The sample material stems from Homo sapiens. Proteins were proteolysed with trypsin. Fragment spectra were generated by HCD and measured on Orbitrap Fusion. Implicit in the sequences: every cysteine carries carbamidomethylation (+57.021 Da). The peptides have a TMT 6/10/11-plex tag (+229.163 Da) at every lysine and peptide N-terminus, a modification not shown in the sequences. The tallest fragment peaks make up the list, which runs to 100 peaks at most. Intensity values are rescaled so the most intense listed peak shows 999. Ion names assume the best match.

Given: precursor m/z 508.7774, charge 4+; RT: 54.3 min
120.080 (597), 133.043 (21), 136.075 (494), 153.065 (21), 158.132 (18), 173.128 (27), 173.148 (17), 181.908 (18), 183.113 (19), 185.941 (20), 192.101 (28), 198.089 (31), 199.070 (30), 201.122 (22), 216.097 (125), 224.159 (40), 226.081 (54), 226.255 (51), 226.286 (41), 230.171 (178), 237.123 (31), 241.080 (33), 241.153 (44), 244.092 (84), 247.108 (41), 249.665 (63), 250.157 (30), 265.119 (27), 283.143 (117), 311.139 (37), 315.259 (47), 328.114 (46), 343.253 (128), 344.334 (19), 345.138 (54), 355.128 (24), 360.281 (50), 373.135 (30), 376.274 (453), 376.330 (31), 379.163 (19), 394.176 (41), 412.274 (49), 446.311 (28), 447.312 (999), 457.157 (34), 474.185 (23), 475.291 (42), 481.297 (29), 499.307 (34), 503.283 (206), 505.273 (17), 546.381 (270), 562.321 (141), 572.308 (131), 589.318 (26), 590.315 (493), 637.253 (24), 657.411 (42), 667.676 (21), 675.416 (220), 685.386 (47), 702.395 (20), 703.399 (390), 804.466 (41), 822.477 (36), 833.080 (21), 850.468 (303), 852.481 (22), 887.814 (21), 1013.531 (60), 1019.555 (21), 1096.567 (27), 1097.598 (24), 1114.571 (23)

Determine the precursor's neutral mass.
It comes to 2031.080 Da, via (m/z − 1.00728) × 4.

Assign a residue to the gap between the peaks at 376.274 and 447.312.
That is a gap of 71.038, so it matches alanine (A) (residue mass 71.037).

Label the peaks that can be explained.
y1 +K 376.274
y2 +A 447.312
y2^2+ 224.159
y3 +V 546.381
y4 +E 675.416
y5 +E 804.466
y7 +TN 1019.555
b1 +L 343.253
b2 +C 503.283
b3 +S 590.315
b4 +L 703.399
b5 +F 850.468
b6 +Y 1013.531
b7 +T 1114.571
y4-H2O 657.411
b3-H2O 572.308
b4-H2O 685.386
b7-H2O 1096.567
a1 315.259
a2 475.291
a3 562.321
a5 822.477
int SL-CO 173.128
int SL-H2O 183.113
int TN-H2O 198.089
int SL 201.122
int TN 216.097
int NE-H2O 226.081
int YT-CO 237.123
int NE 244.092
int YT-H2O 247.108
int YT 265.119
int FY-CO 283.143
int FY 311.139
int TNE 345.138
int NEE 373.135
int YTN 379.163
int TNEE 474.185
immonium F 120.080
immonium C(cam) 133.043
immonium Y 136.075
whole tag 230.171

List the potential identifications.
LCSLFYTNEEVAK
Confidence: 0.99
Other candidates: none

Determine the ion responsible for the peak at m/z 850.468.
Peak m/z 850.468 -> b5: the first 5 residues (LCSLF), charge 1+.